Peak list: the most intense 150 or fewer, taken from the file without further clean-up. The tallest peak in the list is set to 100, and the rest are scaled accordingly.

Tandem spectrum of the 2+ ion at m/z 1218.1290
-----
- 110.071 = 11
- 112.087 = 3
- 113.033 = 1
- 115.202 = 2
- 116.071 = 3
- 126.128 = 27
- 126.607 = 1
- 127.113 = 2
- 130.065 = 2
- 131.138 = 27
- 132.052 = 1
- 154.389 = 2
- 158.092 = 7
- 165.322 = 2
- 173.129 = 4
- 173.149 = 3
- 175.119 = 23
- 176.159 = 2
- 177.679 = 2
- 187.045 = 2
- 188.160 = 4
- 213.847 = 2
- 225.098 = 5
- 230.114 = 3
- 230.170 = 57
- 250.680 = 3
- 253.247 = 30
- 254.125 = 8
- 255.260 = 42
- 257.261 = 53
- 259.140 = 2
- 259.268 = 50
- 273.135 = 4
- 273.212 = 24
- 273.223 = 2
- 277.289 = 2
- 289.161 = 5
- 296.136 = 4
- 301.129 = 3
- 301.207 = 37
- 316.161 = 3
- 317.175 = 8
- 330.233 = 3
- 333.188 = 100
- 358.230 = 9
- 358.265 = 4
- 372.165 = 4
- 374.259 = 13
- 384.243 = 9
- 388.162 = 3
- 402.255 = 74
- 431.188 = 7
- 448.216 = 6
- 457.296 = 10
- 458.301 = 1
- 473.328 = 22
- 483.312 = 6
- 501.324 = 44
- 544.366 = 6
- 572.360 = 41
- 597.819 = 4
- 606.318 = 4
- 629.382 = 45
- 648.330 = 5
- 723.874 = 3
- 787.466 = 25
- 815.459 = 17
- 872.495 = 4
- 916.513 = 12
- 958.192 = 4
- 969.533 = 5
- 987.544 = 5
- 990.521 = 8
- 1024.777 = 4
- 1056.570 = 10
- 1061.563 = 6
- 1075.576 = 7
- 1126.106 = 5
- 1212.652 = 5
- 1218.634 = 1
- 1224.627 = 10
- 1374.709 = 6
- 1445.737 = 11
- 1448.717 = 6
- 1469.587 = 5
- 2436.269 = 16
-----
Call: [TMT6plex]-ATVAGWTASHYATQLTVDGTR
How sure: 99%
Elemental formula: C104[13C]4H168N29[15N]O34 | Calculated mass: 2434.2444 Da | Mass error: -0.4 ppm | Bonds covered: 15 of 20 | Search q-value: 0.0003 | Residues whose order the peaks leave open: S9-H10, T13-L15, T16-V17, G19-T20
Peak identities: 333.188 is y3+ | 402.255 is b2+ | 230.170 is intact tag | 629.382 is b5+ | 501.324 is b3+ | 572.360 is b4+ | 301.207 is b1+ | 126.128 is reporter | 131.138 is reporter | 787.466 is a6+ | 273.212 is a1+ | 175.119 is y1+ | 473.328 is a3+ | 815.459 is b6+ | 374.259 is a2+ | 916.513 is b7+ | 110.071 is Imm-H | 1445.737 is b12+ | 1224.627 is y11+ | 1056.570 is b9-H2O+ | 384.243 is b2-H2O+ | 990.521 is y9+ | 431.188 is y4-NH3+ | 158.092 is y1-NH3+ | 1448.717 is y13+ | 483.312 is b3-H2O+ | 1374.709 is b11+ | 1061.563 is y10+ | 544.366 is a4+ | 448.216 is y4+ | 969.533 is b8-H2O+ | 225.098 is SH internal | 987.544 is b8+ | 648.330 is y6+ | 296.136 is ASH internal | 273.135 is HY-CO internal | 606.318 is b10++ | 372.165 is HYA internal | 301.129 is HY internal | 316.161 is y3-NH3+ | 112.087 is Imm-R-NH3 | 388.162 is SHY internal | 230.114 is TQ internal | 259.140 is y2-NH3+

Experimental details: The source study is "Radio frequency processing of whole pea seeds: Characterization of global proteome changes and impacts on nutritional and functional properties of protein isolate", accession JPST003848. Sample organism: Lathyrus oleraceus subsp. oleraceus. Sample conditions: material: seed protein isolate. The protein sample was treated with trypsin for digestion. The instrument was Q Exactive.